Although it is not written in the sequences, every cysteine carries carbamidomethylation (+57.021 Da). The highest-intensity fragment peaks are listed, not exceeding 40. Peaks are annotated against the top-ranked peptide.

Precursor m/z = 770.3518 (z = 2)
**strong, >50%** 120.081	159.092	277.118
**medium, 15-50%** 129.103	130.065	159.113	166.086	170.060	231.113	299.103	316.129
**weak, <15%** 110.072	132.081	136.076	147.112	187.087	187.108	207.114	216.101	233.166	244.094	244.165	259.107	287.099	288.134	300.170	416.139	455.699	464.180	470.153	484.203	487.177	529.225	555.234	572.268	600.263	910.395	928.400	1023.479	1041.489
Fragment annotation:
120.08 → immonium F
159.09 → immonium W
166.09 → y1
216.10 → a3
244.09 → b3
277.12 → y2-H2O
287.10 → int(N[Deamidated]GN)
288.13 → int(WE-CO)
300.17 → int(LW)
316.13 → int(WE)
416.14 → int(N[Deamidated]GNE)
470.15 → b5-NH3
487.18 → b5
572.27 → a6
600.26 → b6
928.40 → b10-H2O
1041.49 → b11-H2O
Rank 1: AN[Deamidated]GNEIGSTTLWEF
Confidence: likely, 80%
Observed mass: 1538.689 Da

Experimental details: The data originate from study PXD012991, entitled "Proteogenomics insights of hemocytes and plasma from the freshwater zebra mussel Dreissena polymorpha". The sample is from Dreissena polymorpha. Enzyme: trypsin. The instrument in this experiment was Q Exactive.